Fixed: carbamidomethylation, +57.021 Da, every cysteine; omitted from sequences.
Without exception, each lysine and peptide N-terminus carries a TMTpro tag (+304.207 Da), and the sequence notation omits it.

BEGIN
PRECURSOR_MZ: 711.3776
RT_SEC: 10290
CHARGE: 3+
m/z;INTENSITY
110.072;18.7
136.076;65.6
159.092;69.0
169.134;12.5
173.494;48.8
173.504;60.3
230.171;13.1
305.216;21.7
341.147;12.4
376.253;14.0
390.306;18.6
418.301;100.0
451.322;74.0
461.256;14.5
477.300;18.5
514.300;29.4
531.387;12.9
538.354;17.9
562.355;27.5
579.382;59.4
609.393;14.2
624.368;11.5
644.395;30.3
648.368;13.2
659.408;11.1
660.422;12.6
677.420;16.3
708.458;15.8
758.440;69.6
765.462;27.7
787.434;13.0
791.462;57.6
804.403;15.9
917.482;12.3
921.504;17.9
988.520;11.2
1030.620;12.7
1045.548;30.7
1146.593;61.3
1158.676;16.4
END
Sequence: LPENYTDETWQK - 0.99
Modifications: only the fixed ones
Elemental formula: C84[13C]14H148N18[15N]4O30
Error: +1.3 ppm
Explained intensity: 50%
Bonds covered: 7 of 11
Measured neutral mass: 2131.111 Da
Stretches of unproven order: P2-E3, T6-T9
Matched peaks:
451.32  y1
579.38  y2
765.46  y3
418.30  b1
644.40  b3
758.44  b4
921.50  b5
562.36  y2-NH3
390.31  a1
341.15  PEN internal
136.08  Y immonium
159.09  W immonium
305.22  tag ion
Apparently also in the isolation window: LLEEQLQHEVASK (3+, m/z 711.41): b2 531.39, y2 538.35, y3 609.39, y4 708.46, b6 1030.62, b7 1158.68

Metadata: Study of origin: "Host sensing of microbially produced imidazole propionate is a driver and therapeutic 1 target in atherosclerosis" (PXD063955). Sample species: Mus musculus. Protease used: trypsin. For these measurements the instrument was Orbitrap Fusion and fragmentation was done by HCD.